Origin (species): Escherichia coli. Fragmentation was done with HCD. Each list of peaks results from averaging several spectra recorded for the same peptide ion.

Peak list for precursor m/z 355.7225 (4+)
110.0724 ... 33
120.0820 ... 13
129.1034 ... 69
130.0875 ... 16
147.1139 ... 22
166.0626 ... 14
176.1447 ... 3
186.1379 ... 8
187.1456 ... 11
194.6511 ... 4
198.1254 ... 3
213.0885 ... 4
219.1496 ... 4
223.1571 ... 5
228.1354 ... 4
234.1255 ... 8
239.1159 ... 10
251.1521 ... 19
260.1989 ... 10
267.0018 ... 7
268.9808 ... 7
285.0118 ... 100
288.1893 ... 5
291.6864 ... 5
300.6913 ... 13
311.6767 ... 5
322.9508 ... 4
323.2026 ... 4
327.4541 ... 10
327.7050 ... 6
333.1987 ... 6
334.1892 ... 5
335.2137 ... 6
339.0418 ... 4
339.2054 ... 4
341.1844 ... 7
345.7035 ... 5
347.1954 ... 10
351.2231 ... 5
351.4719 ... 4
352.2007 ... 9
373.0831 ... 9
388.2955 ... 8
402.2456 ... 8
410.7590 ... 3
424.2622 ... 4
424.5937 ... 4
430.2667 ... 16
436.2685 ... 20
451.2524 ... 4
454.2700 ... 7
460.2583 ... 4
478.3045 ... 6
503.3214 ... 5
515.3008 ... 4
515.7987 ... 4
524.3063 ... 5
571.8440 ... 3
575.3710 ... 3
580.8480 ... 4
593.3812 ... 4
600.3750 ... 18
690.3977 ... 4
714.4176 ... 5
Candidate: IHTIKINPDKIK - very high, 99%
Modified residues: none
Backbone bonds with an ion: 11 of 11
Protein: Polyribonucleotide nucleotidyltransferase (pnp, P05055)
Protein's organism: Escherichia coli
Order not fixed by the main ion series: none
Marked peaks: 147.1139 [y1]; 260.1989 [y2]; 388.2955 [y3]; 194.6511 [y3++]; 503.3214 [y4]; 600.3750 [y5]; 300.6913 [y5++]; 714.4176 [y6]; 478.3045 [y8++]; 436.2685 [y11+++]; 327.4541 [y11++++]; 251.1521 [b2]; 352.2007 [b3]; 593.3812 [b5]; 410.7590 [b7++]; 580.8480 [b10++]; 129.1034 [y1-H2O]; 130.0875 [y1-NH3]; 186.1379 [y3-NH3++]; 291.6864 [y5-H2O++]; 334.1892 [b3-H2O]; 575.3710 [b5-H2O]; 288.1893 [b5-H2O++]; 402.2456 [b7-NH3++]; 571.8440 [b10-H2O++]; 223.1571 [a2]; 351.2231 [parent-H2O++++]; 351.4719 [parent-NH3++++]; 341.1844 [int PDK]; 454.2700 [int PDKI]; 110.0724 [Imm-H]; 327.7050 [y11++++ isotope]